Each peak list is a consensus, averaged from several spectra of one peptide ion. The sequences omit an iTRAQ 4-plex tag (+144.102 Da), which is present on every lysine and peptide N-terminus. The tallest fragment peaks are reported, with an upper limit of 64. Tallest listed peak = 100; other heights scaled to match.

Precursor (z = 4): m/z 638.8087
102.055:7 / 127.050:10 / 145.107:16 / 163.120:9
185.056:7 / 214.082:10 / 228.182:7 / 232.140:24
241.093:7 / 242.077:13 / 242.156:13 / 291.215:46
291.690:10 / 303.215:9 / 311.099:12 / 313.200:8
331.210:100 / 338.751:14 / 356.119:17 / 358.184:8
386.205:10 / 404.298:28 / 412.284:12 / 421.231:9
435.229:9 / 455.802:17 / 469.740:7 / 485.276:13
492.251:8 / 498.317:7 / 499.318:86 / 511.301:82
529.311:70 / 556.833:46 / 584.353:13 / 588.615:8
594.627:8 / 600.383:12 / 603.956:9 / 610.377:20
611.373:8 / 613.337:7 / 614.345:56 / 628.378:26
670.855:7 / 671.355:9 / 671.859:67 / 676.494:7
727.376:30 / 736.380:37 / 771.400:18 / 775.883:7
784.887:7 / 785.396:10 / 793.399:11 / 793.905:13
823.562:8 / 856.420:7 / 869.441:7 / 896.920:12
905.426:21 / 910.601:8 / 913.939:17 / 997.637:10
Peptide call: SVPTVDS[Phospho]GNEDDDSSFKIK (almost certain)
Elemental formula: C97[13C]9H171N25[15N]3O42P
Calculated monoisotopic mass: 2551.2056 Da
Backbone bonds with an ion: 15 of 18
Protein: Eukaryotic translation initiation factor 5B (Eif5b, Q05D44)
Species: Mus musculus
Order taken from the database: P3-T4, D6-G8
Annotated peaks:
102.055:7 imm E / 127.050:10 n/a / 145.107:16 whole tag / 163.120:9 n/a
185.056:7 n/a / 214.082:10 n/a / 228.182:7 n/a / 232.140:24 b1
241.093:7 n/a / 242.077:13 n/a / 242.156:13 n/a / 291.215:46 y1
291.690:10 n/a / 303.215:9 a2 / 311.099:12 n/a / 313.200:8 b2-18
331.210:100 b2 / 338.751:14 y3^2 / 356.119:17 n/a / 358.184:8 n/a
386.205:10 n/a / 404.298:28 y2 / 412.284:12 y4^2 / 421.231:9 n/a
435.229:9 n/a / 455.802:17 y5^2 / 469.740:7 n/a / 485.276:13 n/a
492.251:8 n/a / 498.317:7 n/a / 499.318:86 y6^2 / 511.301:82 b4-18
529.311:70 b4 / 556.833:46 y7^2 / 584.353:13 n/a / 588.615:8 n/a
594.627:8 n/a / 600.383:12 a5 / 603.956:9 n/a / 610.377:20 b5-18
611.373:8 b5-18 iso1 / 613.337:7 n/a / 614.345:56 y8^2 / 628.378:26 b5
670.855:7 n/a / 671.355:9 n/a / 671.859:67 y9^2 / 676.494:7 y3
727.376:30 y10-18^2 / 736.380:37 y10^2 / 771.400:18 n/a / 775.883:7 n/a
784.887:7 y11-17^2 / 785.396:10 y11-17^2 iso1 / 793.399:11 y11^2 / 793.905:13 y11^2 iso1
823.562:8 y4 / 856.420:7 y13-98^2 / 869.441:7 b8-98 / 896.920:12 n/a
905.426:21 n/a / 910.601:8 y5 / 913.939:17 y14-98^2 / 997.637:10 y6

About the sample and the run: The biological source of the sample is Mus musculus. The peptide ions were fragmented by HCD.